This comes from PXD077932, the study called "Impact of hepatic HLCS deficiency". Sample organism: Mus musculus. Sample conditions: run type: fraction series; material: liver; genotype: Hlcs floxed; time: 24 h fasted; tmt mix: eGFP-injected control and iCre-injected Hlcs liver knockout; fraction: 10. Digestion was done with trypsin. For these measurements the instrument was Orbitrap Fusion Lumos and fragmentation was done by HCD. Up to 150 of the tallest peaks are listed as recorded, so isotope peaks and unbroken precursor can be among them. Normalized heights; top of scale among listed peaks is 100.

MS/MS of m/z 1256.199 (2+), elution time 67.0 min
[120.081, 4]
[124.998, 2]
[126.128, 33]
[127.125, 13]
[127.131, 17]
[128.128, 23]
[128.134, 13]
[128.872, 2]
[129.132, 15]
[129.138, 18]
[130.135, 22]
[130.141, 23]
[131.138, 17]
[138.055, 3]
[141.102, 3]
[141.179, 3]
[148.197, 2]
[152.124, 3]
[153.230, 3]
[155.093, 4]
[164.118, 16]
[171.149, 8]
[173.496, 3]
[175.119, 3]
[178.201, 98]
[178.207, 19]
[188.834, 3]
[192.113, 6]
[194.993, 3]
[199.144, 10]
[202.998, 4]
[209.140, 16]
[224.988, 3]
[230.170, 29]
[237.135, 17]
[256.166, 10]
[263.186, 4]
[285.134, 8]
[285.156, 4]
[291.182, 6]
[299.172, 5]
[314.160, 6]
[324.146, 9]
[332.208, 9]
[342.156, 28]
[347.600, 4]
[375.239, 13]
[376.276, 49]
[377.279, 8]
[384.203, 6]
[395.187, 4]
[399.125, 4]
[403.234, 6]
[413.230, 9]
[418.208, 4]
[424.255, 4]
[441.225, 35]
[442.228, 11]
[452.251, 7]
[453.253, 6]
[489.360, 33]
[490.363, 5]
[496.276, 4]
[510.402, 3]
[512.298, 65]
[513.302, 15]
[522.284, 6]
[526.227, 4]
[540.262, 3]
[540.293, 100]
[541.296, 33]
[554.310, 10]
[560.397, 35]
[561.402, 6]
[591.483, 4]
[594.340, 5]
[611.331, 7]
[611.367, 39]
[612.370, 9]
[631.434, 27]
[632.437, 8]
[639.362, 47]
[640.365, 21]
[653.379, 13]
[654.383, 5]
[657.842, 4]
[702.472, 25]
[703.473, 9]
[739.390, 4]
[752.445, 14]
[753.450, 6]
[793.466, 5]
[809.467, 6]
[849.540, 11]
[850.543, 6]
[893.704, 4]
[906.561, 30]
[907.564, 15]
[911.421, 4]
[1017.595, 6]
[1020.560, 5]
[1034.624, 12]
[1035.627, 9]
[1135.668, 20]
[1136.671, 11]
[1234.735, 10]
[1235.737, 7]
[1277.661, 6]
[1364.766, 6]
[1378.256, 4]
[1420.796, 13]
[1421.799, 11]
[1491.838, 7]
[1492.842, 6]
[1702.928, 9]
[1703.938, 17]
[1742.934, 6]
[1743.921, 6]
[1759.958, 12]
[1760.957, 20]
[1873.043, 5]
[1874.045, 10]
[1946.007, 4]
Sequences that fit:
  VVGFHVLGPNAGEVTQGFAAALK[+229.1629]	99%
Mods: a TMT 6/10/11-plex tag on K23
Intensity explained: 77%
Bonds covered: 19 of 22
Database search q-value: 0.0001
Protein's organism: Mus musculus
Fragment matches:
b5 540.293
a5 512.298
y1 376.276
b6 639.362
a6 611.367
VGFH internal 441.225
y3 560.397
y2 489.360
b5 M+1 541.296
reporter ion 126.128
y7 906.561
intact tag 230.170
GFH internal 342.156
y4 631.434
y5 702.472
reporter ion 128.128
reporter ion 130.141
reporter ion 130.135
b6 M+1 640.365
y9 1135.668
y16 M+1 1760.957
reporter ion 129.138
HV internal 237.135
reporter ion 131.138
reporter ion 127.131
y15 M+1 1703.938
HV-CO internal 209.140
a5 M+1 513.302
y7 M+1 907.564
reporter ion 129.132
b7 752.445
a4 375.239
y12 1420.796
reporter ion 127.125
reporter ion 128.134
y16 1759.958
y8 1034.624
y9 M+1 1136.671
VGFH internal M+1 442.228
y12 M+1 1421.799
y6 849.540
y10 1234.735
b3 256.166
b2 199.144
y17 M+1 1874.045
y5 M+1 703.473
a6 M+1 612.370
y15 1702.928
y8 M+1 1035.627
FH internal 285.134
y4 M+1 632.437
a2 171.149
y1 M+1 377.279
y10 M+1 1235.737
y13 1491.838
b7 M+1 753.450
b4 403.234
b8 809.467
b13 1277.661
y13 M+1 1492.842
b5-H2O 522.284
y3 M+1 561.402
FHV internal 384.203
y8-NH3 1017.595
y16-NH3 1742.934
y6 M+1 850.543
y2 M+1 490.363
b10 1020.560
y17 1873.043
b15++ 739.390
imm. F 120.081